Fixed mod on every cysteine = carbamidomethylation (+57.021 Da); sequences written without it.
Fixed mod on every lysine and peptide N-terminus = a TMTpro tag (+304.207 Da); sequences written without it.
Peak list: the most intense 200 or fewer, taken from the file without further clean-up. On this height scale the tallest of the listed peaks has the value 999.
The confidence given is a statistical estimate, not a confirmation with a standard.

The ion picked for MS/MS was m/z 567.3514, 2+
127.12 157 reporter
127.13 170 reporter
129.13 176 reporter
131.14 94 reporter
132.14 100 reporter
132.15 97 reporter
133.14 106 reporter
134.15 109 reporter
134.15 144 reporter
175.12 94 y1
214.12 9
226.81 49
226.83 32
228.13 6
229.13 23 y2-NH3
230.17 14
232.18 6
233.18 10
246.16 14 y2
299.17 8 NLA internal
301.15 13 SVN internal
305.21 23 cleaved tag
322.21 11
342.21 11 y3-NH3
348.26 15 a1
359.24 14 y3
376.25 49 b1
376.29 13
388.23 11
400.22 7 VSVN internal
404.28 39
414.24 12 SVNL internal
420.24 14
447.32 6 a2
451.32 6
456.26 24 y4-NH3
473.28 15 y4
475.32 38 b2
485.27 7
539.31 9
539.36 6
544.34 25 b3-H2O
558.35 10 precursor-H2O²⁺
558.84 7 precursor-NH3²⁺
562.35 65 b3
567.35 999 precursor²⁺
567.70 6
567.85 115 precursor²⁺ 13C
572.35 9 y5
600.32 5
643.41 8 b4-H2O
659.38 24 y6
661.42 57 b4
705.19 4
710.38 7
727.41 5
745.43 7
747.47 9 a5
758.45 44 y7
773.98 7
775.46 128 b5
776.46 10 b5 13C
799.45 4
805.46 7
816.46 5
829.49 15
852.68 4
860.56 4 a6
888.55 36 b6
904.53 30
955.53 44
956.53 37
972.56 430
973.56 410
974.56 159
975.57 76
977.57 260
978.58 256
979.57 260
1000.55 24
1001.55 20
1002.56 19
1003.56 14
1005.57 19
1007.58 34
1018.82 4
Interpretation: AVSVNLAR (99%)
Chemical formula: C43[13C]7H89N13[15N]2O14; Monoisotopic mass: 1132.6889 Da; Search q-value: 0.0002; From protein: Phosphoribosyltransferase domain-containing protein (Bd3218, Q6MIE3); Location: 91-98; Observed mass: 1132.688 Da; Order taken from the database: none

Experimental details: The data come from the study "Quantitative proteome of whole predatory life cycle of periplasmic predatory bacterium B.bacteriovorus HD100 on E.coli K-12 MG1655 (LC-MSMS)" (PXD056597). The biological source of the sample is Bdellovibrio bacteriovorus HD100. The sample: strain: HD100 and K-12 MG1655; material: cell pellet; genotype: wild type; medium: Ca/HEPES buffer. The proteins had been digested by trypsin. The experiment used Orbitrap Fusion Lumos as its mass spectrometer.